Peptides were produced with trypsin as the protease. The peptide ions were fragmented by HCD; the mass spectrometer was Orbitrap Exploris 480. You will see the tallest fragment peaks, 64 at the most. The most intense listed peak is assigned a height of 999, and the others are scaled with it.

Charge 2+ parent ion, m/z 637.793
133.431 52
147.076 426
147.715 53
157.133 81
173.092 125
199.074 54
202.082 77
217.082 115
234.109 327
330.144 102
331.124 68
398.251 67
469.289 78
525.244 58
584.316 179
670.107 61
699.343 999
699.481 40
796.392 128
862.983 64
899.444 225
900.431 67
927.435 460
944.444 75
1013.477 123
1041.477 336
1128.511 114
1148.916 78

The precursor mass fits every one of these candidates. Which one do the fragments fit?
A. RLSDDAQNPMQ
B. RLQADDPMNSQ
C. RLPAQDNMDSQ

B, i.e. RLQADDPMNSQ. Matched fragment ions of the b and y series: 3 for A, 10 for B and 4 for C.

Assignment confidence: 99%
Assignments:
y1 147.08
y2 234.11
b3 398.25
b4 469.29
b5 584.32
b6 699.34
b7 796.39
b8 927.44
b9 1041.48
b10 1128.51
y2-NH3 217.08
y3-H2O 330.14
y3-NH3 331.12
a8 899.44
a9 1013.48
internal NS 202.08